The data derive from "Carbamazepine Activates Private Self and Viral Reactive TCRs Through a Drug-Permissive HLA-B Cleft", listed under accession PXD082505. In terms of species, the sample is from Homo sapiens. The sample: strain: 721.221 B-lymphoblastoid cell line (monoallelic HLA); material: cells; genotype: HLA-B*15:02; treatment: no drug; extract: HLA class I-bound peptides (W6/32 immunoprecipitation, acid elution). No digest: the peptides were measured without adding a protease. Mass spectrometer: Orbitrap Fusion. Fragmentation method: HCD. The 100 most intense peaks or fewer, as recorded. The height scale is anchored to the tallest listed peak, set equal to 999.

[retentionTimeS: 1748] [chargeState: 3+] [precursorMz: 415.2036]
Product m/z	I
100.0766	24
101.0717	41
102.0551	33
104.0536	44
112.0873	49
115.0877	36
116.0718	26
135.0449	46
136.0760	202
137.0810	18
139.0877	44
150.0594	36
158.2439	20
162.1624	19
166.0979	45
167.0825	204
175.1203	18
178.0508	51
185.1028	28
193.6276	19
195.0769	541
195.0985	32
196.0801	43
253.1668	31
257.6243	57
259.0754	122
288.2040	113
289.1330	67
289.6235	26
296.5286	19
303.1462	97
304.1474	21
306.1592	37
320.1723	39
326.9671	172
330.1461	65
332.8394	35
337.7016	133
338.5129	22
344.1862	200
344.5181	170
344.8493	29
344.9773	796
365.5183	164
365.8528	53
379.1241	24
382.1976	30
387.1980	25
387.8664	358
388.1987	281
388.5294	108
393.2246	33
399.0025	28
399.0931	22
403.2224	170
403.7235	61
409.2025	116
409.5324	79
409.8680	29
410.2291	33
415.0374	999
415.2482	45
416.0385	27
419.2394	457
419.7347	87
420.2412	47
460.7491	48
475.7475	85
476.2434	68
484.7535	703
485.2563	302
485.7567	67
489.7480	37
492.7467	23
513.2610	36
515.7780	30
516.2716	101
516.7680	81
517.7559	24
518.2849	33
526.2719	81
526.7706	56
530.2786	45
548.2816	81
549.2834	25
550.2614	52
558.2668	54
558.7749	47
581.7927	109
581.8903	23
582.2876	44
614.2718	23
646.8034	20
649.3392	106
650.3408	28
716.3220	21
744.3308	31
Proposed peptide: QM(ox)YRTEIRM, 99%
Mods: oxidation on M2
Chemical formula: C51H86N16O16S2
Monoisotopic mass: 1242.5849 Da
Precursor mass error: +3.3 ppm
Cleavages seen: 8 of 8
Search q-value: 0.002
Protein: Large ribosomal subunit protein uL30 (RPL7, P18124)
Stretches of unproven order: none
Fragment assignments: 150.0594 y1, 306.1592 y2, 419.2394 y3, 548.2816 y4, 649.3392 y5, 403.2224 y6(2+), 484.7535 y7(2+), 558.2668 y8(2+), 289.1330 y2-NH3, 530.2786 y4-H2O, 475.7475 y7-H2O(2+), 526.2719 y8-CH4SO(2+), 259.0754 b2-NH3, 289.6235 b4-NH3(2+), 101.0717 a1, 409.2025 prec-H2O(3+), 387.1980 int RTE, 550.2614 int YRTE, 102.0551 imm(E), 104.0536 imm(M), 112.0873 imm(R-NH3), 136.0760 imm(Y), 137.0810 imm(Y)+i, 403.7235 y6(2+)+i, 420.2412 y3+i, 485.2563 y7(2+)+i, 485.7567 y7(2+)+2i, 526.7706 y8-CH4SO(2+)+i, 549.2834 y4+i, 650.3408 y5+i